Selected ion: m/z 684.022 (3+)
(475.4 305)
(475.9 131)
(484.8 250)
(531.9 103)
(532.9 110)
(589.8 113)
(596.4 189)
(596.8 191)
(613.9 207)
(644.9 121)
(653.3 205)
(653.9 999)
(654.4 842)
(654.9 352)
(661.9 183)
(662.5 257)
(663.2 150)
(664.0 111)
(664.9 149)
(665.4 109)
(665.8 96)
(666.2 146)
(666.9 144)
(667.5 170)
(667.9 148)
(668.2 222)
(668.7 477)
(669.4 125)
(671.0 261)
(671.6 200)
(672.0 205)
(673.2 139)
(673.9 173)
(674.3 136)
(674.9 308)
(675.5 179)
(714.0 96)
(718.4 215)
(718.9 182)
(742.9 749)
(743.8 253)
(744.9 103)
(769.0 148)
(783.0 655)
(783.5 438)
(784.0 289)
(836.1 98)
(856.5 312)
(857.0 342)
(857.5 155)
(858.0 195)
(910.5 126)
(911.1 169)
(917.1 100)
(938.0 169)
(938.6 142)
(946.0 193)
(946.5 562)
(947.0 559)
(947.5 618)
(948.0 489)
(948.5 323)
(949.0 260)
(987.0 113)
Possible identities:
1. [+229.1629]-SK[+229.1629]FELEN[+0.9840]EEFYR - 95%
Elemental formula: C88[13C]8H142N18[15N]2O29
Calculated monoisotopic mass: 2049.0461 Da
Intensity explained: 24%
From protein: Carbohydrate sulfotransferase 12 (CHST12, Q9NRB3)
Organism: Homo sapiens
Measured neutral mass: 2049.044 Da
Order taken from the database: S1-E4, E6-N7, Y11-R12
Explained peaks: [(484.8, "y3"), (613.9, "y4"), (742.9, "y5"), (987.0, "y7"), (475.4, "b4++"), (653.9, "b7++"), (783.0, "b9++"), (857.0, "b10++"), (743.8, "y5 iso1")]

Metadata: organism=Homo sapiens. Sample conditions: material: lens capsule; fraction: 21% acetonitrile elution step. Proteins were cut into peptides with trypsin. Spectra were recorded on Orbitrap Fusion using CID fragmentation. Expect fragment mass errors of up to 0.5 m/z.